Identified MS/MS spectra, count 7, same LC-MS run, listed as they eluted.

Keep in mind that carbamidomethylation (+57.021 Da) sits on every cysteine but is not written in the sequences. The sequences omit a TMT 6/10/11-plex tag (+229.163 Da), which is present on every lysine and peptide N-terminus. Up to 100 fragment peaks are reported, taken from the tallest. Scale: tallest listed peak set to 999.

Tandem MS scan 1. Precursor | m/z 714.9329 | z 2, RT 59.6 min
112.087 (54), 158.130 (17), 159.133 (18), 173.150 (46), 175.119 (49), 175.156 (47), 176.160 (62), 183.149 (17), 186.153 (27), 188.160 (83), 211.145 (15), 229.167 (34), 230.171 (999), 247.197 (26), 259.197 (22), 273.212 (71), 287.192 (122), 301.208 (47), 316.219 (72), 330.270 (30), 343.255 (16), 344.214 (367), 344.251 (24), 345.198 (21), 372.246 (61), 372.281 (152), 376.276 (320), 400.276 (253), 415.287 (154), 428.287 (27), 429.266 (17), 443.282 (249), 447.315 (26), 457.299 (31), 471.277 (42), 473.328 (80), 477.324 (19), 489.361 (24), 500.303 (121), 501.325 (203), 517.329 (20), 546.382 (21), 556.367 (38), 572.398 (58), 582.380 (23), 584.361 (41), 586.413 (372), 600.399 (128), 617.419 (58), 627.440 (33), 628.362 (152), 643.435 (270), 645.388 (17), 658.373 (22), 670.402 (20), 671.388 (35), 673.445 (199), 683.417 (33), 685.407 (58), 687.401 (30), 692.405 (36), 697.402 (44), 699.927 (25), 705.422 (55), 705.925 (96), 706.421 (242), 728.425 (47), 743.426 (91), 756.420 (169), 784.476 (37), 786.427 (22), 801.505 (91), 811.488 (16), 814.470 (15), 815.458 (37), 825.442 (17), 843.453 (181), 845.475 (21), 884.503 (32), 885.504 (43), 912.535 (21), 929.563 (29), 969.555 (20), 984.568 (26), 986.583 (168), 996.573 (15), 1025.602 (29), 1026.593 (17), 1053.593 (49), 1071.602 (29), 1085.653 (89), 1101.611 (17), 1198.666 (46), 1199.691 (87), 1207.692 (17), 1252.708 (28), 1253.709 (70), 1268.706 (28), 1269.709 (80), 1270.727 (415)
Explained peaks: 376.276 (y1 +K); 489.361 (y2 +L); 586.413 (y3 +P); 673.445 (y4 +S); 801.505 (y5 +Q); 929.563 (y6 +Q); 986.583 (y7 +G); 1085.653 (y8 +V); 344.214 (b1 +N); 443.282 (b2 +V); 500.303 (b3 +G); 628.362 (b4 +Q); 756.420 (b5 +Q); 843.453 (b6 +S); 1053.593 (b8 +PL); 784.476 (y5-NH3); 912.535 (y6-NH3); 969.555 (y7-NH3); 825.442 (b6-H2O); 316.219 (a1); 415.287 (a2); 728.425 (a5); 815.458 (a6); 1025.602 (a8); 705.925 (prec-H2O²⁺); 706.421 (prec-NH3²⁺); 230.171 (intact tag); 1026.593 (a8 iso1)
ID: NVGQQSPLK
Conf.: almost certain
Calculated mass: 1427.8502 Da; Share of listed intensity explained: 53%; Backbone bonds with an ion: 8 of 8

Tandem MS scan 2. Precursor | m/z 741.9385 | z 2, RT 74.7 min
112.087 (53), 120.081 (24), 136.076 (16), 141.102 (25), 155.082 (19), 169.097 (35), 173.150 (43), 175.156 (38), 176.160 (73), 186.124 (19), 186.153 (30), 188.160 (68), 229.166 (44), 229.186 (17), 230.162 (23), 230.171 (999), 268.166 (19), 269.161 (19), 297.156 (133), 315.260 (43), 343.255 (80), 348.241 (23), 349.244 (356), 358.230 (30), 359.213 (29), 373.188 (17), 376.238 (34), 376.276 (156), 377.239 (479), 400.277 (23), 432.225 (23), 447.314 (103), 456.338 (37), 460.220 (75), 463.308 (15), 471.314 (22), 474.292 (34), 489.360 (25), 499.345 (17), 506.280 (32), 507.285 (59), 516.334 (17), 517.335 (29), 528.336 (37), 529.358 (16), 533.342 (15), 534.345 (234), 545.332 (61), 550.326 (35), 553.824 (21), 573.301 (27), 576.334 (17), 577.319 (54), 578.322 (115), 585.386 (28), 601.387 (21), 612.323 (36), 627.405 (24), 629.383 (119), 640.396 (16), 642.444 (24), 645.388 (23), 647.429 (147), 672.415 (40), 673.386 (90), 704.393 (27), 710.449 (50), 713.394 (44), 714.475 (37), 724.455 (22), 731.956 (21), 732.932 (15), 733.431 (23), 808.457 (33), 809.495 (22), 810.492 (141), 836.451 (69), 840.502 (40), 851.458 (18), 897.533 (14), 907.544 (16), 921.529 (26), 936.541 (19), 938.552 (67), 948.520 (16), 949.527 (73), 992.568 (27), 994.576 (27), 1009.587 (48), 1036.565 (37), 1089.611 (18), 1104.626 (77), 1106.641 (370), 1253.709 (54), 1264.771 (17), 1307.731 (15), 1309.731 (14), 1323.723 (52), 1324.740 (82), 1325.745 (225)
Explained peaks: 376.276 (y1 +K); 447.314 (y2 +A); 534.345 (y3 +S); 647.429 (y4 +L); 810.492 (y5 +Y); 938.552 (y6 +Q); 1009.587 (y7 +A); 1106.641 (y8 +P); 553.824 (y8²⁺); 377.239 (b1 +F); 474.292 (b2 +P); 545.332 (b3 +A); 673.386 (b4 +Q); 836.451 (b5 +Y); 949.527 (b6 +L); 1036.565 (b7 +S); 516.334 (y3-H2O); 921.529 (y6-NH3); 992.568 (y7-NH3); 349.244 (a1); 517.335 (a3); 645.388 (a4); 808.457 (a5); 732.932 (prec-H2O²⁺); 733.431 (prec-NH3²⁺); 141.102 (internal PA-CO); 169.097 (internal PA); 297.156 (internal PAQ); 460.220 (internal PAQY); 573.301 (internal PAQYL); 120.081 (imm(F)); 136.076 (imm(Y)); 230.171 (intact tag)
ID: FPAQYLSAK
Conf.: almost certain
Calculated mass: 1481.8648 Da; Share of listed intensity explained: 62%; Backbone bonds with an ion: 8 of 8

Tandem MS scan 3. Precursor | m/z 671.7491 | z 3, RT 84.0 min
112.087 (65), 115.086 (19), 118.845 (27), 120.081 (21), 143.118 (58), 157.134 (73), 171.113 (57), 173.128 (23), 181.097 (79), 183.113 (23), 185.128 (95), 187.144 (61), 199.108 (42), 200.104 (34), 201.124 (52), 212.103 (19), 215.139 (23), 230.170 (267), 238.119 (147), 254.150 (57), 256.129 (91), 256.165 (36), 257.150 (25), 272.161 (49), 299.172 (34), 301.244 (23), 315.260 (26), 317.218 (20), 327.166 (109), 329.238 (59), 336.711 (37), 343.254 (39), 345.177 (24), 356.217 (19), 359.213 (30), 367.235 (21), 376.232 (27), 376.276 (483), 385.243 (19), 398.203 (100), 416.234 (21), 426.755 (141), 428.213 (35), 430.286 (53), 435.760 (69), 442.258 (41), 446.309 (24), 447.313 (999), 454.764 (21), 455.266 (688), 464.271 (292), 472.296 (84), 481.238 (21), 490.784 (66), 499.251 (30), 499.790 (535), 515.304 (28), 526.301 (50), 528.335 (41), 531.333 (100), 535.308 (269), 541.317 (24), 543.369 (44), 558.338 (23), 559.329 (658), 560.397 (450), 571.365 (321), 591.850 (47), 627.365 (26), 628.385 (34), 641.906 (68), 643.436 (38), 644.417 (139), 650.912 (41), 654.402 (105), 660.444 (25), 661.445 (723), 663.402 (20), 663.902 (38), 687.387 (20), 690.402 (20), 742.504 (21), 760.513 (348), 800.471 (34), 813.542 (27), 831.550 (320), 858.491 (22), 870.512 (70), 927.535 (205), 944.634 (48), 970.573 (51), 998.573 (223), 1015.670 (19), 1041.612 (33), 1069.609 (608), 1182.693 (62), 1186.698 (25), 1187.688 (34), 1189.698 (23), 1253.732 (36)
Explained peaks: 376.276 (y1 +K); 447.313 (y2 +A); 560.397 (y3 +L); 661.445 (y4 +T); 760.513 (y5 +V); 831.550 (y6 +A); 944.634 (y7 +I); 1015.670 (y8 +A); 359.213 (b1 +E); 472.296 (b2 +L); 571.365 (b3 +V); 870.512 (b6 +TPT); 927.535 (b7 +G); 998.573 (b8 +A); 1069.609 (b9 +A); 1182.693 (b10 +I); 1253.732 (b11 +A); 430.286 (y2-NH3); 643.436 (y4-H2O); 644.417 (y4-NH3); 742.504 (y5-H2O); 813.542 (y6-H2O); 654.402 (b4-H2O); 543.369 (a3); 970.573 (a8); 1041.612 (a9); 143.118 (internal AV-CO); 157.134 (internal AI-CO); 171.113 (internal AV); 173.128 (internal VT-CO); 181.097 (internal TP-H2O); 183.113 (internal VT-H2O); 185.128 (internal AI); 187.144 (internal TL-CO); 199.108 (internal TP); 200.104 (internal GAA); 201.124 (internal VT); 215.139 (internal TL); 238.119 (internal PTG-H2O); 254.150 (internal AVT-H2O); 256.129 (internal PTG); 256.165 (internal AAI); 272.161 (internal AVT); 327.166 (internal PTGA); 385.243 (internal IAVT); 398.203 (internal PTGAA); 230.170 (intact tag)
ID: ELVTPTGAAIAVTLAK
Conf.: almost certain
Calculated mass: 2012.2287 Da; Share of listed intensity explained: 63%; Backbone bonds with an ion: 13 of 15

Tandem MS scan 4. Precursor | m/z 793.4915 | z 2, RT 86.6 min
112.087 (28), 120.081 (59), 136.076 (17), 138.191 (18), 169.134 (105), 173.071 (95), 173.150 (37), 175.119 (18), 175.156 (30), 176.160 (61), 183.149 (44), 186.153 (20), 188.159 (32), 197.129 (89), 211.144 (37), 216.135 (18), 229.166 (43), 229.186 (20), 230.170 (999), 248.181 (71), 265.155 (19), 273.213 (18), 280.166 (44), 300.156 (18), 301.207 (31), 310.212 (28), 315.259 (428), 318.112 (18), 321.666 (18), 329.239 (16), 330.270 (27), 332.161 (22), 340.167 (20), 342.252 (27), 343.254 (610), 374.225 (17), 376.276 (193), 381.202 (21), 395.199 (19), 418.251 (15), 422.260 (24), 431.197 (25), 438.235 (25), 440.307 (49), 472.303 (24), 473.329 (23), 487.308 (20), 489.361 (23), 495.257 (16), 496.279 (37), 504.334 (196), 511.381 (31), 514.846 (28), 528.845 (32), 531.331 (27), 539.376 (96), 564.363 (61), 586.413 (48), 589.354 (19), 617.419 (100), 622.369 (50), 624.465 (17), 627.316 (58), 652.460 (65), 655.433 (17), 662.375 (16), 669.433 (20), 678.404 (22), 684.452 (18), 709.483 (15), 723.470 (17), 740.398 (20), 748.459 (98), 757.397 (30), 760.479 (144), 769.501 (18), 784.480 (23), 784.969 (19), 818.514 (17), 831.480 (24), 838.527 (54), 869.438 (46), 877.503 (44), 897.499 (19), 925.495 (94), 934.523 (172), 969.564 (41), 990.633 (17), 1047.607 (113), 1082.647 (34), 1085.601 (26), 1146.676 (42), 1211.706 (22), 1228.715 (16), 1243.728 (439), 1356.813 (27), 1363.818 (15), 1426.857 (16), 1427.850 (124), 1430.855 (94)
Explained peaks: 376.276 (y1 +K); 504.334 (y2 +Q); 617.419 (y3 +I); 748.459 (y4 +M); 877.503 (y5 +E); 934.523 (y6 +G); 1047.607 (y7 +L); 1146.676 (y8 +V); 1243.728 (y9 +P); 622.369 (y9²⁺); 343.254 (b1 +L); 440.307 (b2 +P); 539.376 (b3 +V); 652.460 (b4 +L); 709.483 (b5 +G); 838.527 (b6 +E); 969.564 (b7 +M); 1082.647 (b8 +I); 487.308 (y2-NH3); 315.259 (a1); 511.381 (a3); 624.465 (a4); 784.480 (prec-H2O²⁺); 169.134 (internal PV-CO); 197.129 (internal PV); 300.156 (internal LGE); 310.212 (internal PVL); 318.112 (internal GEM); 431.197 (internal LGEM); 496.279 (internal PVLGE); 627.316 (internal PVLGEM); 230.170 (intact tag); 784.969 (prec-H2O²⁺ iso1)
ID: LPVLGEMIQK
Conf.: almost certain
Calculated mass: 1584.9679 Da; Share of listed intensity explained: 66%; Backbone bonds with an ion: 9 of 9

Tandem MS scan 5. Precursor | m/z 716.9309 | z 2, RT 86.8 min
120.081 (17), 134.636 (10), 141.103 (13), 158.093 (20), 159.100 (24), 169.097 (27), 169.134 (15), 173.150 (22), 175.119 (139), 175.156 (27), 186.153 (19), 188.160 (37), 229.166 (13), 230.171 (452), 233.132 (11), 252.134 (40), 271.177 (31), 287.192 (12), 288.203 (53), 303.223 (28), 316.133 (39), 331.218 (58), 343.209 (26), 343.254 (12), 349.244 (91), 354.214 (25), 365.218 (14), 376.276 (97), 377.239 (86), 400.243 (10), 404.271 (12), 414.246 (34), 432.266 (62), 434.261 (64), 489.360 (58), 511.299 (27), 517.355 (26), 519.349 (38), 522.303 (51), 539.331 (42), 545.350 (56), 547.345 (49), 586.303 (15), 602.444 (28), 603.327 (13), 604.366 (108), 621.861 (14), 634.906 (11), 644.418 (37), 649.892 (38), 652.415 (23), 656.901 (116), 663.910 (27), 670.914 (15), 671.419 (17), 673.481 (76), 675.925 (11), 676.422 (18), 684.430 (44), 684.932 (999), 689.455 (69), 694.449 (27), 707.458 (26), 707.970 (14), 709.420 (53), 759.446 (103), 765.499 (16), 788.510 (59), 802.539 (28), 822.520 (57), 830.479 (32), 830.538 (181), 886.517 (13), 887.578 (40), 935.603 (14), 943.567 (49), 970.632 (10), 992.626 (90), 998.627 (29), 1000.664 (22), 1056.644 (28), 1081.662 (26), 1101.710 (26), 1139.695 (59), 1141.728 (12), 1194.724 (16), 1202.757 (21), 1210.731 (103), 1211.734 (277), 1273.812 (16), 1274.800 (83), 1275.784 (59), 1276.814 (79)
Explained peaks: 175.119 (y1 +R); 288.203 (y2 +I); 603.327 (y5 +PAM[+15.9949]); 886.517 (y8 +GLL); 377.239 (b1 +F); 434.261 (b2 +G); 547.345 (b3 +L); 604.366 (b4 +G); 830.538 (b6 +LL); 998.627 (b8 +PA); 158.093 (y1-NH3); 271.177 (y2-NH3); 539.331 (y5-CH4SO); 586.303 (y5-NH3); 652.415 (y6-CH4SO); 765.499 (y7-CH4SO); 822.520 (y8-CH4SO); 935.603 (y9-CH4SO); 992.626 (y10-CH4SO); 1081.662 (b9-CH4SO); 349.244 (a1); 519.349 (a3); 802.539 (a6); 970.632 (a8); 684.932 (prec-CH4SO²⁺); 120.081 (imm(F)); 230.171 (intact tag)
ID: FGLGLLPAM[+15.9949]IR
Conf.: almost certain
Calculated mass: 1431.8475 Da; Share of listed intensity explained: 51%; Backbone bonds with an ion: 8 of 10

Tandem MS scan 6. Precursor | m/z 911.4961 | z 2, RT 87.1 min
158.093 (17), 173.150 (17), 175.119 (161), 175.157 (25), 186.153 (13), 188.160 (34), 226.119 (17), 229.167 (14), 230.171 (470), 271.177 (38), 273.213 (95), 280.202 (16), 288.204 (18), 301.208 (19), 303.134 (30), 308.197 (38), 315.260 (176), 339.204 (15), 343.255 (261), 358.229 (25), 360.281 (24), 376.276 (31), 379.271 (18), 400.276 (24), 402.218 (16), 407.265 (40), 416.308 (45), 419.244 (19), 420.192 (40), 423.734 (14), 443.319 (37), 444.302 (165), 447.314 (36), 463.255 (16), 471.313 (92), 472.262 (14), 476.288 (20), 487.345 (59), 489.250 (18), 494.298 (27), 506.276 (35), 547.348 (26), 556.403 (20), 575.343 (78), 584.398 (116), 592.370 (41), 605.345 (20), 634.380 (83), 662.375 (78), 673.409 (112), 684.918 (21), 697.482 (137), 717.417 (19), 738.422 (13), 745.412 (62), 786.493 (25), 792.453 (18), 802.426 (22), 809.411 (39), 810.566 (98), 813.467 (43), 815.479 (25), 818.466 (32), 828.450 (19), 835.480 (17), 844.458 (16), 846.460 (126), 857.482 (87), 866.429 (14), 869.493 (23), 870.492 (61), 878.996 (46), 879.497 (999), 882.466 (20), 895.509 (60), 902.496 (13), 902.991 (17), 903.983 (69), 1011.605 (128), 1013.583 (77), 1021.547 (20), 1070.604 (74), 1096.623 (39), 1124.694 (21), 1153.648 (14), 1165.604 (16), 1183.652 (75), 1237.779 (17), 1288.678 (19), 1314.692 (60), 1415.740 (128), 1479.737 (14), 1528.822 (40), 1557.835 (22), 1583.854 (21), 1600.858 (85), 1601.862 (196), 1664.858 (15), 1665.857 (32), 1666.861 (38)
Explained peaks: 175.119 (y1 +R); 288.204 (y2 +L); 419.244 (y3 +M); 506.276 (y4 +S); 605.345 (y5 +V); 815.479 (y7 +PL); 1013.583 (y9 +TP); 1479.737 (y13); 343.255 (b1 +L); 444.302 (b2 +T); 575.343 (b3 +M); 662.375 (b4 +S); 809.411 (b5 +M[+15.9949]); 158.093 (y1-NH3); 271.177 (y2-NH3); 402.218 (y3-NH3); 489.250 (y4-NH3); 895.509 (y8-NH3); 1096.623 (y10-CH4SO); 1183.652 (y11-CH4SO); 1314.692 (y12-CH4SO); 1415.740 (y13-CH4SO); 745.412 (b5-CH4SO); 846.460 (b6-CH4SO); 1153.648 (b9-CH4SO); 315.260 (a1); 416.308 (a2); 547.348 (a3); 634.380 (a4); 879.497 (prec-CH4SO²⁺); 902.496 (prec-H2O²⁺); 902.991 (prec-NH3²⁺); 308.197 (internal PPL); 407.265 (internal PPLV); 494.298 (internal PPLVS); 230.171 (intact tag)
ID: LTMSM[+15.9949]TPPLVSMLR
Conf.: almost certain
Calculated mass: 1820.9765 Da; Share of listed intensity explained: 58%; Backbone bonds with an ion: 11 of 13
Apparently also in the isolation window: AGLILLPGALPEAK, 2+, precursor 911.08. Ions: 358.229 (b2); 376.276 (y1); 447.314 (y2); 471.313 (b3); 584.398 (b4); 673.409 (y4); 697.482 (b5); 786.493 (y5); 810.566 (b6); 1011.605 (y8); 1124.694 (y9); 1237.779 (y10)

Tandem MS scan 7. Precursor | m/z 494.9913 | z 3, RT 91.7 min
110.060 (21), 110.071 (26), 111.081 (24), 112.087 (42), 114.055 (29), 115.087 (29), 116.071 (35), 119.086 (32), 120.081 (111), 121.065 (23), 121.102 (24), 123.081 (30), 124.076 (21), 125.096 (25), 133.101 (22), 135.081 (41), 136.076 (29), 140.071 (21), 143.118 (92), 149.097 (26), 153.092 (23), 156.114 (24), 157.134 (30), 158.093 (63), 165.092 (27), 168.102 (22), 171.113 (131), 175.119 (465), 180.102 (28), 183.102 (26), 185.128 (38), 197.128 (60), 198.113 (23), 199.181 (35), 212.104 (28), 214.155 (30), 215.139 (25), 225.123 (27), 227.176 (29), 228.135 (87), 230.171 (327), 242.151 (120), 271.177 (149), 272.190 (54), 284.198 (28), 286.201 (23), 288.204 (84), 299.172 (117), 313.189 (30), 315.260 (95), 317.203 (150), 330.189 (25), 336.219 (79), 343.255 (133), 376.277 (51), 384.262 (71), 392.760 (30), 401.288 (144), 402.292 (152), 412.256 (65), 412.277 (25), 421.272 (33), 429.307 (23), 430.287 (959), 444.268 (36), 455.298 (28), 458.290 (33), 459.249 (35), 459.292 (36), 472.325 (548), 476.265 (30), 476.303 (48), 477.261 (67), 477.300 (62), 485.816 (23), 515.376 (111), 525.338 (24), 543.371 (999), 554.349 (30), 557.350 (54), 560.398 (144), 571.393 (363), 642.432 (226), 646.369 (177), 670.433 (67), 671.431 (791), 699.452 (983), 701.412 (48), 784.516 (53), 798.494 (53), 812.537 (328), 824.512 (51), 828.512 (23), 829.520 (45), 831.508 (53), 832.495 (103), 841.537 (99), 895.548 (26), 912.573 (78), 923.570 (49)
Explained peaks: 175.119 (y1 +R); 288.204 (y2 +I); 401.288 (y3 +L); 472.325 (y4 +A); 571.393 (y5 +V); 286.201 (y5²⁺); 642.432 (y6 +A); 699.452 (y7 +G); 812.537 (y8 +L); 317.203 (b1 +S); 430.287 (b2 +L); 543.371 (b3 +L); 671.431 (b4 +Q); 784.516 (b5 +L); 841.537 (b6 +G); 912.573 (b7 +A); 158.093 (y1-NH3); 271.177 (y2-NH3); 384.262 (y3-NH3); 455.298 (y4-NH3); 923.570 (y9-NH3); 412.277 (b2-H2O); 824.512 (b6-NH3); 895.548 (b7-NH3); 402.292 (a2); 515.376 (a3); 143.118 (internal LG-CO); 157.134 (internal AL-CO); 171.113 (internal LG); 185.128 (internal AL); 199.181 (internal LL-CO); 214.155 (internal LQ-CO); 227.176 (internal LL); 228.135 (internal GAV); 242.151 (internal LQ); 284.198 (internal VAL); 299.172 (internal QLG); 412.256 (internal LQLG); 112.087 (imm(R-NH3)); 230.171 (intact tag)
ID: SLLQLGAVALIR
Conf.: almost certain
Calculated mass: 1481.9496 Da; Share of listed intensity explained: 76%; Backbone bonds with an ion: 11 of 11

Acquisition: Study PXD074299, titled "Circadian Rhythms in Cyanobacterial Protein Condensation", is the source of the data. Sample species: Synechococcus elongatus PCC 7942 = FACHB-805. Pellet and supernatant proteins chloroform-methanol extracted, trypsin digested, TMT labelled and fractionated; nano C18 Reprosil column, 180 min ACN gradient, Orbitrap Fusion Lumos DDA top20 HCD. Sample conditions: strain: PCC 7942; time: dusk; extract: soluble supernatant fraction. Digestion of the proteins employed trypsin. Spectra were acquired by HCD fragmentation; the instrument was Orbitrap Fusion Lumos.